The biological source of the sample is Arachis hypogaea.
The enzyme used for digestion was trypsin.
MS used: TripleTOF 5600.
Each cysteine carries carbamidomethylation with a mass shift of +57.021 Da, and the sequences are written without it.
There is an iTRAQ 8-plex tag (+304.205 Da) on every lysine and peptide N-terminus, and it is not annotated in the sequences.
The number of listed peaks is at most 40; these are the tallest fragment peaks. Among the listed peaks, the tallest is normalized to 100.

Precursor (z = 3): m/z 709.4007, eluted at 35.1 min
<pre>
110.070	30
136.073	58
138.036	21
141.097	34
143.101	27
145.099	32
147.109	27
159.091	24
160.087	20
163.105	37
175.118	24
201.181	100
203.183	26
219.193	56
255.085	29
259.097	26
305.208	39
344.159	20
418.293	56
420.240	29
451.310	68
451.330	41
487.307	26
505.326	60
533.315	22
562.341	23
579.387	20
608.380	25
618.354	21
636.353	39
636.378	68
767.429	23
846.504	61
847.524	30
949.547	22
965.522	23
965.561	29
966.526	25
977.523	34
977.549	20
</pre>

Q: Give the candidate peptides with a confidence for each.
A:
#1 ISMPIMIAPTGMQK	0.90
#2 ISMPIMVAPTAMQK	0.05
Another sequence also explains some of the peaks.

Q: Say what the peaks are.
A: b1 = 418.29, y1 = 451.31, b2-18 = 487.31, b2 = 505.33, y2-17 = 562.34, y2 = 579.39, a3 = 608.38, b3-18 = 618.35, b3 = 636.38, y4 = 767.43, b5 = 846.50, a6 = 949.55, y6 = 965.52, y6 M+1 = 966.53, b6 = 977.55

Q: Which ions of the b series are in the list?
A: b1, b2, b3, b5 and b6.

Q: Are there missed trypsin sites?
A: There are none.